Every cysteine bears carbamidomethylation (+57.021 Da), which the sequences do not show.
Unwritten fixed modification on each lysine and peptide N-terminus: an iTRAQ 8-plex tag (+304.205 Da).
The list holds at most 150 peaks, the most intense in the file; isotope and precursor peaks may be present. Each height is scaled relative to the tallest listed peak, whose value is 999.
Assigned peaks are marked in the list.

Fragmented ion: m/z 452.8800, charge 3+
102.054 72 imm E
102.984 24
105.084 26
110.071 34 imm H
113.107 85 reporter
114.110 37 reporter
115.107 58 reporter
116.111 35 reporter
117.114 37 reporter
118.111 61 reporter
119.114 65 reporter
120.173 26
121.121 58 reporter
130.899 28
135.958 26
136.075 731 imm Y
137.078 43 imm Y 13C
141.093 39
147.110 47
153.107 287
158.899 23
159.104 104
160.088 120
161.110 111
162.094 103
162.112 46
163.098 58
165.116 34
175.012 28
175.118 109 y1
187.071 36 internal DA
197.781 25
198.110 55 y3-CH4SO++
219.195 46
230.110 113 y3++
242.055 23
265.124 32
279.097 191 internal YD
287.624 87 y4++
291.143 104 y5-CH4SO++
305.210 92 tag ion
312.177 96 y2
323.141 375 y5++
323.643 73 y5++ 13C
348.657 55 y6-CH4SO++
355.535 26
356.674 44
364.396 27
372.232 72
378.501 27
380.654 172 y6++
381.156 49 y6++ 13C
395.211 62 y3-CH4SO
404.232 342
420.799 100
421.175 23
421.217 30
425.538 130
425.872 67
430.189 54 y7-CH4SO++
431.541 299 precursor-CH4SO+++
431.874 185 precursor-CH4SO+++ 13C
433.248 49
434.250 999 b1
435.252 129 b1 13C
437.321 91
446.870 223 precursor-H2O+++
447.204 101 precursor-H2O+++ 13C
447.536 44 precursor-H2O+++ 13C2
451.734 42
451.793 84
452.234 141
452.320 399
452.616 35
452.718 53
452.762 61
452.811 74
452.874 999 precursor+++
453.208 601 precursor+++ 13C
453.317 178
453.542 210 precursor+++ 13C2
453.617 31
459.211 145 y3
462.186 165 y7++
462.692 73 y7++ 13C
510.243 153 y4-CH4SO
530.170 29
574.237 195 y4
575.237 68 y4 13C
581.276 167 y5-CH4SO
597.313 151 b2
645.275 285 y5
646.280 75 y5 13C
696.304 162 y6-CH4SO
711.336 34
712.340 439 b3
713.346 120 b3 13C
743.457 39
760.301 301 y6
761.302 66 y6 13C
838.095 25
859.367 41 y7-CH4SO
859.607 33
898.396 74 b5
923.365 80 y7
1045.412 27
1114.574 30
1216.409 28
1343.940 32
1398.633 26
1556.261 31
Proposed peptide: EYDADM(+15.99)HR [90%]
Mods: oxidation on M6 | Formula: C49[13C]7H85N16[15N]O20S | Intensity explained: 72% | Bonds covered: 7 of 7 | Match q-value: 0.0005 | Organism: Phaeodactylum tricornutum

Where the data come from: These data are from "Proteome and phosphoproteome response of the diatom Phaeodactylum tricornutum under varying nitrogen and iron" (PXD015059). The sample under study is from Phaeodactylum tricornutum. Sample conditions: material: cells. Cleaved with trypsin. Mass spectrometer used: LTQ Orbitrap Velos.